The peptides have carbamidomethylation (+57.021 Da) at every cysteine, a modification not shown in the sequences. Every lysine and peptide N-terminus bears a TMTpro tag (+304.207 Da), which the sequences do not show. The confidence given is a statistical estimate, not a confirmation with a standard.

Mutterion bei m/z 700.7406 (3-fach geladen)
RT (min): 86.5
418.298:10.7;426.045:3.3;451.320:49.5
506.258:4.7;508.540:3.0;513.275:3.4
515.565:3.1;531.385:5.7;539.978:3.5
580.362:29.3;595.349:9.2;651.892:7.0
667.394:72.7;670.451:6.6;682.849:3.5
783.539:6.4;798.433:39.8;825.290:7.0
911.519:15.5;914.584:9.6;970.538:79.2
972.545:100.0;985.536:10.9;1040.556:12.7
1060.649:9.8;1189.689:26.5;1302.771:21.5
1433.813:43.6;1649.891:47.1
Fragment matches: 418.298 = b1; 451.320 = y1; 531.385 = b2; 580.362 = y2; 595.349 = b7^2; 651.892 = b8^2; 667.394 = y3; 670.451 = b3-NH3; 783.539 = b4-NH3; 798.433 = y4; 911.519 = y5; 914.584 = b5-NH3; 1040.556 = y6; 1060.649 = b6; 1189.689 = b7; 1302.771 = b8; 1433.813 = b9; 1649.891 = b11
First choice: LIRLMEEIMSEK [0.99]
PTMs: only the fixed ones
Chemical formula: C80[13C]14H164N18[15N]4O26S2
Precursor error: +1.0 ppm
Intensity explained: 66%
Bond coverage: 8 of 11
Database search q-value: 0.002
Source protein: Probable ATP-dependent RNA helicase DDX5 (DDX5, P17844)
Species: Homo sapiens
Precursor neutral mass: 2099.200 Da

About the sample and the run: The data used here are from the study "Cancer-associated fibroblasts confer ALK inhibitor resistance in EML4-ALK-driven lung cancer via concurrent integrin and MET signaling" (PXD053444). Species: Homo sapiens. Recorded for this sample: run type: fraction series; extract: whole proteome (no phospho-enrichment); tmt channels: vehicle (DMSO) or ALK inhibitor (AL1), monoculture or coculture with fibroblasts, 4 replicates each; fraction: 07. Cleavage enzyme: trypsin. Instrument: Q Exactive.